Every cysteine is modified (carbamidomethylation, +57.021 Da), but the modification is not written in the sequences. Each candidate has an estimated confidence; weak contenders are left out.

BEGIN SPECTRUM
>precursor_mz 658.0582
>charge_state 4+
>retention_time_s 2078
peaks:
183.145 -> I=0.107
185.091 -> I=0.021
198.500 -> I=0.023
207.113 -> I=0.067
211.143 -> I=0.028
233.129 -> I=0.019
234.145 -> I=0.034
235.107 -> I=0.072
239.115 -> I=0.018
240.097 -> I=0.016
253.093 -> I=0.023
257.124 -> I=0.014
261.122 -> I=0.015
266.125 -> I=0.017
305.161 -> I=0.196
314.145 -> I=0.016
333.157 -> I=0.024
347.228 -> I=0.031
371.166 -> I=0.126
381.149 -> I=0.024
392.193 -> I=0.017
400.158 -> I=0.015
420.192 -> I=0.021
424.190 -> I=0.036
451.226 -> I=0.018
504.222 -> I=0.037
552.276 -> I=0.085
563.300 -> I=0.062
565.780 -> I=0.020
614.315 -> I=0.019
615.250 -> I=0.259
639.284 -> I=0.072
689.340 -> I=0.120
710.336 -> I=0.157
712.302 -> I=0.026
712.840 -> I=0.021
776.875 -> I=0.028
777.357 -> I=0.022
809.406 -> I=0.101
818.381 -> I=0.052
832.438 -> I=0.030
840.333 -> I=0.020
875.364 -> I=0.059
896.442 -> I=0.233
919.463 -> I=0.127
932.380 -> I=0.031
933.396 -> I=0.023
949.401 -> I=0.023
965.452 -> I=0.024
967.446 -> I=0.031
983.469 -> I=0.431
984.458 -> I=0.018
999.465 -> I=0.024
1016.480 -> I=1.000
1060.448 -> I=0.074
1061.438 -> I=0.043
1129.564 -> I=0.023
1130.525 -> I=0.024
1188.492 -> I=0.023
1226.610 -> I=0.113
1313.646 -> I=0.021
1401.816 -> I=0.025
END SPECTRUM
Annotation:
451.226: y3
552.276: y4
689.340: y5
818.381: y6
1016.480: y8
1129.564: y9
1226.610: y10
1313.646: y11
235.107: b2
615.250: b5
712.302: b6
875.364: b7
932.380: b8
1060.448: b9
1188.492: b10
999.465: y8-NH3
712.840: y12-NH3++
776.875: y13-NH3++
207.113: a2
185.091: int SP
211.143: int PL
233.129: int PY-CO
239.115: int HT
253.093: int DH
257.124: int QQ
261.122: int PY
266.125: int HQ
314.145: int GQQ
381.149: int DHQ
Leading candidate: AYDHQPYGQQQSPLPTEHTFER
P(correct): 0.99
Calculated mass: 2628.1993 Da
Precursor error: +1.7 ppm
Matched intensity: 51%
Bonds covered: 15 of 21
Species: Sordaria macrospora
Neutral mass: 2628.204 Da
Further peaks fit a co-eluting peptide: AGGFSSVM[+15.9949]SELSK, 2+, precursor 658.31. Ions: y2 234.145, b4 333.157, y3 347.228, y5 563.300, y6 710.336, y7 809.406, y8 896.442, y9 983.469

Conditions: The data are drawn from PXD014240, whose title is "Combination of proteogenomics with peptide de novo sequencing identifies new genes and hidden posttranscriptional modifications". The analysed material came from Sordaria macrospora. Sample conditions: strain: R19027 (wild type); genotype: wild type; genome: PRJNA391581; material: mycelium; time: 7 days; medium: BMM liquid medium; method: trypsin digestion, pH 8. Protein digestion was performed with trypsin.